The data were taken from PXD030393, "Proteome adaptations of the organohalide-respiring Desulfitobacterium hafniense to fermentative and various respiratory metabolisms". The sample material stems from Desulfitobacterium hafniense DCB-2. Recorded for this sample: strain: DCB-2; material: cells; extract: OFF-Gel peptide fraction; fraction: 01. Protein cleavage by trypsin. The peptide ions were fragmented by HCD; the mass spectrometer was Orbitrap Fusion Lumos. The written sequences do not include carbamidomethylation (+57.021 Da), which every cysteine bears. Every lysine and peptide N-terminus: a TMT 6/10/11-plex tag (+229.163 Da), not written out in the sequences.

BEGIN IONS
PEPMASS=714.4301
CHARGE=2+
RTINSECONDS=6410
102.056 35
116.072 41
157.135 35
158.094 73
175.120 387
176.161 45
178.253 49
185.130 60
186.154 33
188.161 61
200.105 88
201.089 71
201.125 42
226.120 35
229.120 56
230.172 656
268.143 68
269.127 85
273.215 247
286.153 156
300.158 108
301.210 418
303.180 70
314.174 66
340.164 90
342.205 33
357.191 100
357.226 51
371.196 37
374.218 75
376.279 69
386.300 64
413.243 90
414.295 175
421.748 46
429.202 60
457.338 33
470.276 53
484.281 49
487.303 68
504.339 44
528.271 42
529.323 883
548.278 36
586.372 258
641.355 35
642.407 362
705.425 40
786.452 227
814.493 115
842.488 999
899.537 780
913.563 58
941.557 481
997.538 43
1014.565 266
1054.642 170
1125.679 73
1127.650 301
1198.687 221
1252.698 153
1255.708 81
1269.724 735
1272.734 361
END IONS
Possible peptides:
1) ALDIAEVLAQR | 99%
Modifications: only the fixed ones; Matched intensity: 77%; Backbone bonds with an ion: 9 of 10; Organism: Desulfitobacterium hafniense; Precursor neutral mass: 1426.846 Da
Ion assignments: y1 175.120, y2 303.180, y3 374.218, y4 487.303, y5 586.372, y7 786.452, y8 899.537, y9 1014.565, y10 1127.650, b1 301.210, b2 414.295, b3 529.323, b4 642.407, b6 842.488, b7 941.557, b8 1054.642, b9 1125.679, y1-NH3 158.094, y2-NH3 286.153, y3-NH3 357.191, y4-NH3 470.276, y9-NH3 997.538, a1 273.215, a2 386.300, a6 814.493, a7 913.563, p-H2O²⁺ 705.425, int. IA-CO 157.135, int. IA 185.130, int. AQ 200.105, int. AE 201.089, int. LD-CO 201.125, int. LD 229.120, int. DIA 300.158, int. IAE 314.174, int. LDI 342.205, int. LDIA 413.243, int. DIAE 429.202, immonium E 102.056, whole tag 230.172